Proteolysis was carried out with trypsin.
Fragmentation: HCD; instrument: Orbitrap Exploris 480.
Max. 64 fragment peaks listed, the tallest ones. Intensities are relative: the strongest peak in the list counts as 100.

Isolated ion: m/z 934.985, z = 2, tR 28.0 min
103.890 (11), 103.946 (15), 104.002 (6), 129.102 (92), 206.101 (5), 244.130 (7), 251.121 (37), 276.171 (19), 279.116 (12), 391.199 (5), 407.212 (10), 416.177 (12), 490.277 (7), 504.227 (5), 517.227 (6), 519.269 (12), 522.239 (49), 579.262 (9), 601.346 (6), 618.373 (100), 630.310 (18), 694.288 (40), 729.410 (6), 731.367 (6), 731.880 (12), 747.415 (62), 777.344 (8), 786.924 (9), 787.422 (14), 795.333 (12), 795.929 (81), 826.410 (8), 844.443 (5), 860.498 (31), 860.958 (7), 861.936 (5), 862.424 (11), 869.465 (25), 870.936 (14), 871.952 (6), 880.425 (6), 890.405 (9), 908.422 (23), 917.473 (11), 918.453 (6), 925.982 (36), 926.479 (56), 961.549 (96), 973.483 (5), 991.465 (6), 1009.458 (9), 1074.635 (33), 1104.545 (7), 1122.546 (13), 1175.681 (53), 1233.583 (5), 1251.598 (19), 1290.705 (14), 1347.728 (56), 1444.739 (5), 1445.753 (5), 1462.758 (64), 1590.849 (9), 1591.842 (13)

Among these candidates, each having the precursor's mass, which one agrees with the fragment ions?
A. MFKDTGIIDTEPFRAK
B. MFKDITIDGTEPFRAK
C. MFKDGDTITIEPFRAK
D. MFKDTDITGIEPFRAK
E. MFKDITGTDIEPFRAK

C; MFKDGDTITIEPFRAK. Match counts for b and y ions: 15 for A, 15 for B, 25 for C, 17 for D and 17 for E.

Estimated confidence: almost certain, 99%
Annotated peaks:
129.102 y1-H2O
244.130 int(KD)
251.121 a2
276.171 int(FK)
279.116 b2
391.199 int(FKD)
407.212 b3
416.177 int(KDGD)
504.227 b4-H2O
522.239 b4
579.262 b5
601.346 y5-NH3
618.373 y5
694.288 b6
729.410 y6-H2O
731.880 y13^2
747.415 y6
786.924 y14-H2O^2
787.422 y14-NH3^2
795.333 b7
795.929 y14^2
826.410 b14^2
860.498 y7
860.958 y15-NH3^2
861.936 b15^2
869.465 y15^2
880.425 a8
890.405 b8-H2O
908.422 b8
925.982 p-H2O^2
926.479 p-NH3^2
961.549 y8
991.465 b9-H2O
1009.458 b9
1074.635 y9
1104.545 b10-H2O
1122.546 b10
1175.681 y10
1233.583 b11-H2O
1251.598 b11
1290.705 y11
1347.728 y12
1444.739 y13-H2O
1445.753 y13-H2O 13C
1462.758 y13
1590.849 y14
1591.842 y14 13C